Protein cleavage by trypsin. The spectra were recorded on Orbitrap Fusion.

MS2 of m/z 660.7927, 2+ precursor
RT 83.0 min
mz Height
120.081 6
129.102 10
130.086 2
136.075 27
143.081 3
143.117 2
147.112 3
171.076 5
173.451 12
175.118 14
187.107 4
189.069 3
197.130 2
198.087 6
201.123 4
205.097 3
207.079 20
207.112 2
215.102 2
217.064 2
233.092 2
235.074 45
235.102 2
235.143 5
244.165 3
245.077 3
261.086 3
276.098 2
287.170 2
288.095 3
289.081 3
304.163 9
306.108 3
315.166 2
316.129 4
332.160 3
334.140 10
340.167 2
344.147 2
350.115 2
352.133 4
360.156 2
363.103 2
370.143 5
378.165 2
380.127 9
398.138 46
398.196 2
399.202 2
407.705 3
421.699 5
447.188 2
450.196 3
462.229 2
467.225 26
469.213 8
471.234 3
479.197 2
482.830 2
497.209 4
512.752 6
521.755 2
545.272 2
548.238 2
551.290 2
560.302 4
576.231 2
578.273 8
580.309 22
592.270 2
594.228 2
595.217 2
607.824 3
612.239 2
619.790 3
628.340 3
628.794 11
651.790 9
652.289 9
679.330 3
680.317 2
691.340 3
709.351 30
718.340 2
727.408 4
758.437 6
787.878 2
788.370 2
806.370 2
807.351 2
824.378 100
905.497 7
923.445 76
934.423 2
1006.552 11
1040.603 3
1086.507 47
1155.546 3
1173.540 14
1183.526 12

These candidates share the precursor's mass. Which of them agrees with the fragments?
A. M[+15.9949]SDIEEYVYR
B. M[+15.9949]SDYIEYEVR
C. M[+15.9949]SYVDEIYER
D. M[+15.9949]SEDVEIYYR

Answer: C
Number of matched b and y ions: 4 for A, 4 for B, 14 for C and 4 for D.

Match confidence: near certain, 99%
Assigned peaks:
ion	m/z
Imm-Y	136.08
b2-CH4SO+	171.08
y1+	175.12
internal-VD-CO	187.11
a2+	207.08
internal-VD	215.10
b2-H2O+	217.06
b2+	235.07
internal-DE	245.08
y2+	304.16
b3-CH4SO+	334.14
internal-VDE	344.15
a3+	370.14
internal-YVD	378.17
b3-H2O+	380.13
b3+	398.14
y3-NH3+	450.20
y7++	462.23
y3+	467.23
a4+	469.21
b4-H2O+	479.20
b4+	497.21
b5-CH4SO+	548.24
y9-H2O++	578.27
y4+	580.31
b5-H2O+	594.23
b5+	612.24
precursor-CH4SO++	628.79
precursor-H2O++	651.79
precursor-H2O++ isotope	652.29
y5-H2O+	691.34
y5+	709.35
y6-H2O+	806.37
y6-NH3+	807.35
y6+	824.38
y7+	923.45
y8+	1086.51
y9+	1173.54